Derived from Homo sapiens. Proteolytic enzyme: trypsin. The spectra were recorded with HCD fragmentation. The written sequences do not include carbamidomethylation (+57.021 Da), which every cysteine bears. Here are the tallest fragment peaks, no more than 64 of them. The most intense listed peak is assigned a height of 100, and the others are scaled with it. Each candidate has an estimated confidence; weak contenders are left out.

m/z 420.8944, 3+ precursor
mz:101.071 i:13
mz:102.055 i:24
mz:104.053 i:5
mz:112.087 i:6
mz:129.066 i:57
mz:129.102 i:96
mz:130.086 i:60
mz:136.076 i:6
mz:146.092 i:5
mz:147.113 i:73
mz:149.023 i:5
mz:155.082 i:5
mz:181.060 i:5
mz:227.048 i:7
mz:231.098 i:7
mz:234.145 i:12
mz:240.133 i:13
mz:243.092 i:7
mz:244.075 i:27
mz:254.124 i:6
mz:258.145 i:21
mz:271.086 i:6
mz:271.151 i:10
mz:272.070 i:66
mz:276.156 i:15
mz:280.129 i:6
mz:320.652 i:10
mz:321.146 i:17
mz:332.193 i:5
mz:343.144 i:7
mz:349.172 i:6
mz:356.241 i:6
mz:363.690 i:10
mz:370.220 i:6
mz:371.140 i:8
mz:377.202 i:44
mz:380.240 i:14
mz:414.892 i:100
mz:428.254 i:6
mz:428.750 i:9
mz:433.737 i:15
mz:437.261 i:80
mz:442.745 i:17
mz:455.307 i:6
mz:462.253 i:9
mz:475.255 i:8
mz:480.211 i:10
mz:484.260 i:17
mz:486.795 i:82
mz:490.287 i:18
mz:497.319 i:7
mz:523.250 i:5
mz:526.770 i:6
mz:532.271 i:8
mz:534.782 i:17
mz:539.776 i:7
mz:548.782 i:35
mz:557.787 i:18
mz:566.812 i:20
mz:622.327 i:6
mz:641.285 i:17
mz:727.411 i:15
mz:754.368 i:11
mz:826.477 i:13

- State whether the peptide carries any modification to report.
  Nope.

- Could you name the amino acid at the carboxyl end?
  It is lysine (K).

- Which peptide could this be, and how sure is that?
  * QCVNRIITEK (confidence 99%)

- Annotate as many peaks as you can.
  414.89 p-H2O³⁺, 129.10 y1-H2O, 486.80 y8²⁺, 437.26 y7²⁺, 147.11 y1, 272.07 b2-NH3, 130.09 y1-NH3, 377.20 y3, 548.78 b9-H2O²⁺, 102.06 imm. E, 258.15 y2-H2O, 566.81 y9²⁺, 490.29 y4, 557.79 b9²⁺, 442.75 b7²⁺, 484.26 b8-H2O²⁺, 321.15 b5-NH3²⁺, 641.29 b5-NH3, 276.16 y2, 433.74 b7-H2O²⁺, 380.24 y6²⁺, 101.07 a1, 754.37 b6-NH3, 320.65 b5-H2O²⁺, 271.15 internal NR, 428.75 y7-NH3²⁺, 371.14 b3-NH3, 231.10 internal TE, 497.32 internal NRII, 271.09 b2-H2O, 370.22 internal VNR, 428.25 y7-H2O²⁺, 112.09 imm. R-NH3

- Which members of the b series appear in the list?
  b7 and b9.

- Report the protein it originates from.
  Succinyl-CoA:3-ketoacid coenzyme A transferase 1, mitochondrial (OXCT1, P55809), residues 464 to 473.